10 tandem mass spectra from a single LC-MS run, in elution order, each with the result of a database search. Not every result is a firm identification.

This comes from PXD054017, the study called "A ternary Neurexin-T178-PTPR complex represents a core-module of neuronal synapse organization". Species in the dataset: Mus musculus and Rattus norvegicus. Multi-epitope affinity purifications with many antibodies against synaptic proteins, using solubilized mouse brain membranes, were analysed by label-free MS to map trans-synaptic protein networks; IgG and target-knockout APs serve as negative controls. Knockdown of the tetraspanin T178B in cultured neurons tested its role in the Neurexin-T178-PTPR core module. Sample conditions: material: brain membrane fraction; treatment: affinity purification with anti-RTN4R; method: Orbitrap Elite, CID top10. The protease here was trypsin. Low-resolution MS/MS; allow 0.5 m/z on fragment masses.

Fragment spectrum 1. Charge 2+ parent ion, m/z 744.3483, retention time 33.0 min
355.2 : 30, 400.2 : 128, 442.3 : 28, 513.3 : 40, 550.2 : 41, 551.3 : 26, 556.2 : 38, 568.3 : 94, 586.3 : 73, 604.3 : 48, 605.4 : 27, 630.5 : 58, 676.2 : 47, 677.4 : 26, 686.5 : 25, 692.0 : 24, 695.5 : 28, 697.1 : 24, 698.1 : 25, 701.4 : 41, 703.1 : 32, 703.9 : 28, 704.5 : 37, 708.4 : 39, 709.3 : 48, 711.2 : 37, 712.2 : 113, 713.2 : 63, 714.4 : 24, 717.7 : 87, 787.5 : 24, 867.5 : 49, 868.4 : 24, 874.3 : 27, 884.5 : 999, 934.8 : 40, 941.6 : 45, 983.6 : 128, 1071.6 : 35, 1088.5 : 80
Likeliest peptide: (cam)-GSSSEVPC(cam)NLPQR
Confidence in the match: doubtful, 20%
Alternative assignments: GSSSE(cam)VPC(cam)NLPQR [doubtful, 15%]; anything else [leaning, 65%]
The peaks do not settle the modification site.
Peaks accounted for (top candidate):
mz,ion
400.2,y3
513.3,y4
586.3,b6-H2O
604.3,b6
701.4,b7
787.5,y6
867.5,y7-NH3
868.4,y7-NH3 13C
884.5,y7
983.6,y8
1088.5,b10

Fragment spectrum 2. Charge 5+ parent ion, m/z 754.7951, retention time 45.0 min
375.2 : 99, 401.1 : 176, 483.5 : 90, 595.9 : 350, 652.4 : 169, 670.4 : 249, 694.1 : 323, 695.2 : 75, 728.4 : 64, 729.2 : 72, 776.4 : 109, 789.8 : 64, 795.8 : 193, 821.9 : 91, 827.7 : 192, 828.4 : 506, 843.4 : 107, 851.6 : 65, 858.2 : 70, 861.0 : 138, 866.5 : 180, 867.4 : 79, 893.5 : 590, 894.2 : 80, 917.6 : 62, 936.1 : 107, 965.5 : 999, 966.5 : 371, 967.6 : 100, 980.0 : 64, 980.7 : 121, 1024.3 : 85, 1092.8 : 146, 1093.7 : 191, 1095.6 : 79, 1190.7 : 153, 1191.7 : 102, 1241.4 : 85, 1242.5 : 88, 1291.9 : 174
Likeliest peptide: (fo)-RTDPATPVVKPVPEAPKGGEAEEPVPKPYSQDLSR
Confidence in the match: doubtful, 35%
Alternative assignments: anything else [leaning, 65%]
Peaks accounted for:
mz,ion
375.2,y3
401.1,b3
483.5,b9 2+ or y8 2+
595.9,b11 2+ or y10 2+
652.4,b6-H2O
670.4,b6
694.1,b13 2+ or y12 2+
729.2,y20 3+
795.8,y22 3+ or b23 3+
851.6,y7-NH3
861.0,y24 3+ or b25 3+
866.5,b8
867.4,b8 13C
893.5,y25 3+ or b26 3+
936.1,y26 3+ or b27 3+
965.5,y8 or b9
980.0,y18 2+
1092.8,y20 2+
1093.7,b10 or y9
1190.7,b11 or y10
1241.4,b24 2+ or y23 2+

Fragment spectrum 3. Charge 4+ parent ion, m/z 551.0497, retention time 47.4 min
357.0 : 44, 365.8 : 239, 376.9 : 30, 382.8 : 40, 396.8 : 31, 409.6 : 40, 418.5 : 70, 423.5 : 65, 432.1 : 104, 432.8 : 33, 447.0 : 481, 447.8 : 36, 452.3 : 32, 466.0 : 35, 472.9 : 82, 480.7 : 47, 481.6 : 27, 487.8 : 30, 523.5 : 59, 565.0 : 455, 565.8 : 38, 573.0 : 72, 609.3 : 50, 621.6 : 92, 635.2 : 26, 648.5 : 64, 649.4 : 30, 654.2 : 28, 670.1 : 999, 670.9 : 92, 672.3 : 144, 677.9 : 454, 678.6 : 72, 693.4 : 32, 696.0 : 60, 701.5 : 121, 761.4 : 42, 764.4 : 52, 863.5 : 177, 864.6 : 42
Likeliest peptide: (cam)-VAAGHELQPLAIVDQRPSSR
Confidence in the match: doubtful, 30%
Alternative assignments: VAAGH(cam)ELQPLAIVDQRPSSR [doubtful, 25%]; VAAGHE(cam)LQPLAIVDQRPSSR [doubtful, 15%]; anything else [doubtful, 30%]
The peaks do not settle the modification site.
Peaks accounted for (top candidate):
mz,ion
365.8,y6 2+
432.1,b8 2+
447.0,y12 3+
472.9,y8 2+
565.0,y10 2+
573.0,b11 2+
621.6,y11 2+
670.1,y12 2+
863.5,b8
864.6,b8 13C

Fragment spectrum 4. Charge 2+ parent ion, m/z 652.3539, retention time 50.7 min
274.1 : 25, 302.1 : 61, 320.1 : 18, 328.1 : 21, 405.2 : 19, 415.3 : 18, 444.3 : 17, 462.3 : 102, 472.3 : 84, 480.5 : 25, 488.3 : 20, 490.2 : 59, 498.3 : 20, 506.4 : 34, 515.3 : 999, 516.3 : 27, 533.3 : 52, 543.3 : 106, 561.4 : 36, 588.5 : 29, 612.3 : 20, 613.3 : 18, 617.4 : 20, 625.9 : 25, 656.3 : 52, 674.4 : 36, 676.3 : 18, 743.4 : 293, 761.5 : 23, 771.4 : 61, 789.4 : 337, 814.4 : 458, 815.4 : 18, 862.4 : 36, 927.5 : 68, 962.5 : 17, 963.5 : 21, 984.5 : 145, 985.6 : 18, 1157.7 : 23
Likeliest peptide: (fo)-KYGLALDPVSGR
Confidence in the match: tentative, 50%
Alternative assignments: K(fo)YGLALDPVSGR [doubtful, 10%]; anything else [tentative, 40%]
The peaks do not settle the modification site.
Peaks accounted for (top candidate):
mz,ion
320.1,b2
462.3,a4
472.3,b4-H2O
490.2,b4
515.3,y5
516.3,y5 13C
533.3,a5
543.3,b5-H2O
561.4,b5
612.3,y6-H2O
656.3,b6-H2O
674.4,b6
743.4,y7
771.4,b7-H2O
789.4,b7
814.4,y8
815.4,y8 13C
927.5,y9
984.5,y10

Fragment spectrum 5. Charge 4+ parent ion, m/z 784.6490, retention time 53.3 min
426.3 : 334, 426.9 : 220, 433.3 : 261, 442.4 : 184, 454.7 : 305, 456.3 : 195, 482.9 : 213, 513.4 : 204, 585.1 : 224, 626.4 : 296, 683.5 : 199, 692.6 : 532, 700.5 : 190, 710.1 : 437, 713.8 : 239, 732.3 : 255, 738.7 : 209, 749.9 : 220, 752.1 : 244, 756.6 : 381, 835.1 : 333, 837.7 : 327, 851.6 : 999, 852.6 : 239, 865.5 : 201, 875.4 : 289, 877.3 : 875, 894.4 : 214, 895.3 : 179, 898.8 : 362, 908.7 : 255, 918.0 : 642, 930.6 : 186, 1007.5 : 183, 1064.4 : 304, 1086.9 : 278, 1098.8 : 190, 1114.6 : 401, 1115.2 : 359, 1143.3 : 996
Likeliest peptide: HGSGSGGPDLVQYQPQH(cam)GPGLSAPQGLAPLR
Confidence in the match: doubtful, 25%
Alternative assignments: anything else [leaning, 75%]
Peaks accounted for:
mz,ion
426.3,b5
433.3,b10 2+
456.3,y4
482.9,b11 2+
585.1,y17 3+
626.4,y6
692.6,b14 2+
710.1,b21 3+
837.7,b25 3+
851.6,y8
852.6,y8 13C
865.5,b10
877.3,y17 2+
894.4,b27 3+
918.0,b28 3+
930.6,b18 2+
1007.5,b20 2+
1064.4,b21 2+
1086.9,y20 2+
1098.8,b22-H2O 2+
1143.3,b23 2+

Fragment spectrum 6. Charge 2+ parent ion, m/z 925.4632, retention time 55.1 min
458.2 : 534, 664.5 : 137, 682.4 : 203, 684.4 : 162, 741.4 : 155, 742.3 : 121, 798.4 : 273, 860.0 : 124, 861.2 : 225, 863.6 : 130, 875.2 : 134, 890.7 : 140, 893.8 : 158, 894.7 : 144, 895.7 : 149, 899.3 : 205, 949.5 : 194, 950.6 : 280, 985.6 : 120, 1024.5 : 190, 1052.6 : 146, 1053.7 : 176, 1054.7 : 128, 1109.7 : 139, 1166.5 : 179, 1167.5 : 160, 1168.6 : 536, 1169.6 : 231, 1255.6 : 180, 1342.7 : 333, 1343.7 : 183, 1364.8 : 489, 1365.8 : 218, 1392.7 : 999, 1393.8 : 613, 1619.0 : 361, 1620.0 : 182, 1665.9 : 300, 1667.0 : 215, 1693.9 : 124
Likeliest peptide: (fo)-RPLLSSPSWGGPEPEGR
Confidence in the match: leaning, 75%
Alternative assignments: anything else [doubtful, 25%]
Peaks accounted for:
mz,ion
458.2,y4
664.5,b6-H2O
682.4,b6
684.4,y6
741.4,y7
798.4,y8
1052.6,b9
1109.7,b10
1166.5,b11
1167.5,b11 13C
1168.6,y11
1169.6,y11 13C
1255.6,y12
1342.7,y13
1343.7,y13 13C
1364.8,a13
1392.7,b13
1393.8,b13 13C
1619.0,b15
1620.0,b15 13C
1665.9,y16
1667.0,y16 13C

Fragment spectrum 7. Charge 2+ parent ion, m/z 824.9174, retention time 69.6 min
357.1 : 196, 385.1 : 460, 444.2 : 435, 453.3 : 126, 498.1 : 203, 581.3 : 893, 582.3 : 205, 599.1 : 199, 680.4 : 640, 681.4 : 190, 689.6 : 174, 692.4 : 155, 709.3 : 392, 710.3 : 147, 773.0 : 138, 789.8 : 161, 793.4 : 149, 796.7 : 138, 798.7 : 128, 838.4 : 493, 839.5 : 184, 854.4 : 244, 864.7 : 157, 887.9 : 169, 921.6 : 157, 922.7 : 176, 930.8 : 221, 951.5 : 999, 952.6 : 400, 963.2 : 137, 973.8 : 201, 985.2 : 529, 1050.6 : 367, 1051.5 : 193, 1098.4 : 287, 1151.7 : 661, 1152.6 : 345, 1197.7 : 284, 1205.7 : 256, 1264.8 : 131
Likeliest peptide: (fo)-AGDIITVLEQHPDGR
Confidence in the match: doubtful, 35%
Alternative assignments: anything else [leaning, 65%]
Peaks accounted for:
mz,ion
357.1,a4
385.1,b4
444.2,y4
498.1,b5
581.3,y5
582.3,y5 13C
680.4,b7-H2O or y12-H2O 2+
689.6,y12 2+
692.4,y6-NH3
709.3,y6
710.3,y6 13C
793.4,b8-H2O
838.4,y7
839.5,y7 13C
951.5,y8
952.6,y8 13C
1050.6,y9
1151.7,y10
1152.6,y10 13C
1205.7,b11
1264.8,y11

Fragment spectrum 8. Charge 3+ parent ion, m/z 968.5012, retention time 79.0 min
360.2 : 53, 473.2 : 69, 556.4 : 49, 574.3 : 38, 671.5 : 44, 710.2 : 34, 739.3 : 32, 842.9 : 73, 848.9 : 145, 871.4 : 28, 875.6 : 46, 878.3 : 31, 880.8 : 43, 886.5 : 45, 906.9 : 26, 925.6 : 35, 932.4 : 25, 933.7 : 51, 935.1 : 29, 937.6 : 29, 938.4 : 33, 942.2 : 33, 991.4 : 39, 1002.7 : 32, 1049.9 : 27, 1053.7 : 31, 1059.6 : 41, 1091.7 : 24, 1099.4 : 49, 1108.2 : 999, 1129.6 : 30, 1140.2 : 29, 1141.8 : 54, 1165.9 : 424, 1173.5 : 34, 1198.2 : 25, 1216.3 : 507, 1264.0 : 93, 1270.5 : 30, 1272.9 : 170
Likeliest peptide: (fo)-FAILTDPNSNDGLVTVVKPIDFETNR
Confidence in the match: tentative, 40%
Alternative assignments: anything else [tentative, 60%]
Peaks accounted for:
mz,ion
360.2,b3
473.2,b4
574.3,b5
848.9,y23 3+
991.4,y8
1002.7,y18 2+
1059.6,y19 2+
1108.2,y20 2+
1165.9,y21 2+
1216.3,y22 2+ or b11
1264.0,y23-H2O 2+ or y23-NH3 2+
1272.9,y23 2+

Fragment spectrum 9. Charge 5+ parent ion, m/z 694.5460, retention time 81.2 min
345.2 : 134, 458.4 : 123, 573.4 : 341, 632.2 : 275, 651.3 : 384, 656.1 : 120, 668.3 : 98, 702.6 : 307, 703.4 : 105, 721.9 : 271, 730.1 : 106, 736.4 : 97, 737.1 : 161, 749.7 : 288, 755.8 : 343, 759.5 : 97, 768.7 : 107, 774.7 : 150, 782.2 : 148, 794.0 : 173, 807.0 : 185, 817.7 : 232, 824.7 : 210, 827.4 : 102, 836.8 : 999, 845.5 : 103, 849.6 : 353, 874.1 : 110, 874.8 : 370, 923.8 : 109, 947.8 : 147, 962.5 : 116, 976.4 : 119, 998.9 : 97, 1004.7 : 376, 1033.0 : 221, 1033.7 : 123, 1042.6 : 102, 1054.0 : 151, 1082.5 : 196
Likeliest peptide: LHDSISEEGH(cam)HYLIFDLVTGGELFEDIVAR
Confidence in the match: doubtful, 15%
Alternative assignments: LHDSISEEGHH(cam)YLIFDLVTGGELFEDIVAR [doubtful, 15%]; LH(cam)DSISEEGHHYLIFDLVTGGELFEDIVAR [doubtful, 10%]; (cam)-LHDSISEEGHHYLIFDLVTGGELFEDIVAR [doubtful, 10%]; anything else [tentative, 50%]
The peaks do not settle the modification site.
Peaks accounted for (top candidate):
mz,ion
345.2,y3
458.4,y4
573.4,y5
651.3,b16 3+
702.6,y6
703.4,y6 13C
721.9,b18 3+
755.8,b19 3+
774.7,b20 3+
817.7,y15 2+
836.8,b22 3+
849.6,y7
947.8,y17 2+
962.5,y8
976.4,b16 2+
1033.0,b17 2+
1042.6,b27 3+
1082.5,b18 2+

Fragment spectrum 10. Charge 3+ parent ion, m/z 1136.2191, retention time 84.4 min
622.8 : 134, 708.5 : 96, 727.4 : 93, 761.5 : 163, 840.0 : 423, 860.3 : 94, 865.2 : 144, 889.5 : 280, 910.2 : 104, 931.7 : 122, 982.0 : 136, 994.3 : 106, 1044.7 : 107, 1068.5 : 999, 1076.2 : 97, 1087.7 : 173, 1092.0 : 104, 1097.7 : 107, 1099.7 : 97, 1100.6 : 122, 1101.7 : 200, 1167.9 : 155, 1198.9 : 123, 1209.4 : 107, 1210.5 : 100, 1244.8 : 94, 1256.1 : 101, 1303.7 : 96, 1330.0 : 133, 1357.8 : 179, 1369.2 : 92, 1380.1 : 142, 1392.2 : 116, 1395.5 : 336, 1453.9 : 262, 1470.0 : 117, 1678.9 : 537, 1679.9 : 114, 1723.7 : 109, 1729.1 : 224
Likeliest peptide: (cam)-FAEQVEVAIEALSANVPQPFEENEFIDASR
Confidence in the match: doubtful, 25%
Alternative assignments: FAE(cam)QVEVAIEALSANVPQPFEENEFIDASR [doubtful, 5%]; FAEQVE(cam)VAIEALSANVPQPFEENEFIDASR [doubtful, 5%]; anything else [leaning, 65%]
The peaks do not settle the modification site.
Peaks accounted for (top candidate):
mz,ion
708.5,y6
727.4,y12 2+
761.5,b6
840.0,y14 2+
865.2,b16 2+
889.5,y15 2+
931.7,b8
1044.7,b9
1099.7,b20 2+
1244.8,b11
1357.8,b12
1453.9,y12
1678.9,y14
1679.9,y14 13C
1729.1,b16